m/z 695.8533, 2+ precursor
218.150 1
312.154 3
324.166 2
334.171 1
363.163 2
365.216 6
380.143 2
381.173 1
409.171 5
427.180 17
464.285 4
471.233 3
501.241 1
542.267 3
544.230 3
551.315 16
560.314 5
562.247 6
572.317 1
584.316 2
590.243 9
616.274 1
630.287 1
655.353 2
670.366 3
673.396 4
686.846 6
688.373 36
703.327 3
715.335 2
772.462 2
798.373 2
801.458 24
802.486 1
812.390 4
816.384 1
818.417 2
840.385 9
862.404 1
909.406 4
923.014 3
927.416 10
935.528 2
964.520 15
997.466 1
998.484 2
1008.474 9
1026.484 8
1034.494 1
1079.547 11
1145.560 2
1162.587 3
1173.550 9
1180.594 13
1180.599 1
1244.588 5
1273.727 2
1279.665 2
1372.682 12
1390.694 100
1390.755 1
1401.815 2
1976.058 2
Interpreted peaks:
- 218.15: y2
- 365.22: y3
- 464.29: y4
- 551.32: y5
- 688.37: y6
- 801.46: y7
- 964.52: y8
- 1079.55: y9
- 1180.60: y10
- 1279.67: y11
- 312.15: b3
- 427.18: b4
- 590.24: b5
- 703.33: b6
- 840.39: b7
- 927.42: b8
- 1026.48: b9
- 1173.55: b10
- 1244.59: b11
- 670.37: y6-18
- 1162.59: y10-18
- 409.17: b4-18
- 909.41: b8-18
- 1008.47: b9-18
- 562.25: a5
- 812.39: a7
- 998.48: a9
- 1145.56: a10
- 686.85: parent-18^2
- 1390.69: parent
- 324.17: internal HSV
- 380.14: internal TDY
- 471.23: internal HSVF
- 501.24: internal YLHS
Interpretation: [-17.0265]-QVTDYLHSVFAK
Probability correct: 0.99
Mods: cyclisation to pyroglutamate on the N-terminus
Chemical formula: C65H95N15O19
Theoretical neutral mass: 1389.6929 Da
Mass error: -0.6 ppm
Share of listed intensity explained: 82%
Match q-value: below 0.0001
Measured neutral mass: 1389.692 Da
Order not fixed by the main ion series: none

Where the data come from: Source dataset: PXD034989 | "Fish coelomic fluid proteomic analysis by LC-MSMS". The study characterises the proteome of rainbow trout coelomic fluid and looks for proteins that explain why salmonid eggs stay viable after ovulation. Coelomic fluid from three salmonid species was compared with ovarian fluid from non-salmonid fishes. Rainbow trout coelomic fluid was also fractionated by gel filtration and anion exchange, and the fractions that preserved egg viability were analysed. Proteins were subjected to digestion with trypsin. Instrument: timsTOF Pro.